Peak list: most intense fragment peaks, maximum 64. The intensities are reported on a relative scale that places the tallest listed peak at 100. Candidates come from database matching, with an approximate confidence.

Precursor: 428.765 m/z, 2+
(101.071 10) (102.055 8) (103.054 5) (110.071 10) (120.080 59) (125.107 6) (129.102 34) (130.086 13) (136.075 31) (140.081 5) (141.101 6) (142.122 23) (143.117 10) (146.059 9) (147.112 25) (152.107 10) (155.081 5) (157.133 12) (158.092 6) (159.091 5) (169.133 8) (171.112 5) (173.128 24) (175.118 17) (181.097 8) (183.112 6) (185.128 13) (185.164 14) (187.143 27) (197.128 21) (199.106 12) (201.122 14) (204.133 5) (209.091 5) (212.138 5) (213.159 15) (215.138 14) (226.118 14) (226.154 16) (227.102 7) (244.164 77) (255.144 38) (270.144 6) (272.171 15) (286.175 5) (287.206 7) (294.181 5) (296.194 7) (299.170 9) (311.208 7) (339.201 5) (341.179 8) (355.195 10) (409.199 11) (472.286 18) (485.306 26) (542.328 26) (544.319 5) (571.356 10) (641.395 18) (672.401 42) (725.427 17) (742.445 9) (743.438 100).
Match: VTIASLPR [tentative] or LASLSPLR [speculative]
Different peptides fit this precursor.
Neutral mass: 855.515 Da
Assigned peaks for the leading candidate:
y1-NH3+ 158.09
a2+ 173.13
y1+ 175.12
b2-H2O+ 183.11
b2+ 201.12
y2-NH3+ 255.14
y2+ 272.17
b3-H2O+ 296.19
b5+ 472.29

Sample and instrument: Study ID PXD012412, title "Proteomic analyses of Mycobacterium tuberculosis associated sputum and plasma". The study covers Mycobacterium tuberculosis and Homo sapiens. The sample: extract: FASP tryptic digest. Digestion was done with trypsin. Instrument = Q Exactive; fragmentation = HCD.